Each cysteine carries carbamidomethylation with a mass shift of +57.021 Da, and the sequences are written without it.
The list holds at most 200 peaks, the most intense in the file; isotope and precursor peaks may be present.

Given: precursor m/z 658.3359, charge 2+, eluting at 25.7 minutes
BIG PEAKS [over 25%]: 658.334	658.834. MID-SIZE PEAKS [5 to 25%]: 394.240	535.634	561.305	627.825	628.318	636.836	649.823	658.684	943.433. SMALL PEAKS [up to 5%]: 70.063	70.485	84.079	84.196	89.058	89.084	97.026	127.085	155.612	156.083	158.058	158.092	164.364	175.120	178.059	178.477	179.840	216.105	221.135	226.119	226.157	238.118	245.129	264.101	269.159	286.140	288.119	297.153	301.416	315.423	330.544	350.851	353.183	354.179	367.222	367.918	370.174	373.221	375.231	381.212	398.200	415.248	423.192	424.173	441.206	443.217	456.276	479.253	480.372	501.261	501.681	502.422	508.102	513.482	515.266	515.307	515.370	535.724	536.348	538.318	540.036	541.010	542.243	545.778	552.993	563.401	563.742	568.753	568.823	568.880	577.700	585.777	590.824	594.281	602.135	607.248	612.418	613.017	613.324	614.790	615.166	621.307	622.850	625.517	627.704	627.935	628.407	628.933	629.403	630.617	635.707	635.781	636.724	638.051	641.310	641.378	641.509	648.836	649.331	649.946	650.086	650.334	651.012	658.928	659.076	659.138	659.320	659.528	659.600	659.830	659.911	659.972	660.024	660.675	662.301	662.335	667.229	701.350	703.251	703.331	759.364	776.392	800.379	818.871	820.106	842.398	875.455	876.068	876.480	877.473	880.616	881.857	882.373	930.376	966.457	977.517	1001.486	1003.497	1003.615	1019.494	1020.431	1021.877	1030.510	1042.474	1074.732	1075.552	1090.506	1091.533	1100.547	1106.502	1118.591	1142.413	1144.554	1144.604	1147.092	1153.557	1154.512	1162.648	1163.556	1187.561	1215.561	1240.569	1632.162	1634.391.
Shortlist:
1) KPFTGGDAVMHR (confidence 0.99)
Intensity explained: 47% | Backbone bonds with an ion: 7 of 11 | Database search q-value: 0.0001 | Protein: Extracellular solute-binding protein (rbsB-2, I3R826) | Neutral mass: 1314.657 Da
Explained peaks: 70.063 = immonium P, 84.079 = immonium K-NH3, 158.092 = y1-NH3, 175.120 = y1, 226.157 = b2, 286.140 = internal DAV, 373.221 = b3, 443.217 = y3, 585.777 = y11-NH3^2+, 594.281 = y11^2+, 613.324 = y5, 649.331 = precursor-H2O^2+, 649.823 = precursor-NH3^2+, 658.334 = precursor^2+, 658.834 = precursor^2+ iso1, 703.331 = b7, 842.398 = y8, 943.433 = y9, 1090.506 = y10, 1187.561 = y11

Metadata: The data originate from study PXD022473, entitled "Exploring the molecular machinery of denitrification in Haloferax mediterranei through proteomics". The origin of the sample is Haloferax mediterranei ATCC 33500. Sample conditions: strain: R-4 (ATCC 33500); material: membrane fraction (detergent micelles); genotype: wild type; treatment: anaerobic with 50 mM nitrate (denitrifying); time: 6 days anaerobic incubation; medium: 20% salt water with 0.5% yeast extract; extract: Triton X-100 solubilised membrane proteins; method: reversed-phase peptide LC, positive ESI QTOF, Auto MS/MS. Digested with trypsin. The method of fragmentation was CID.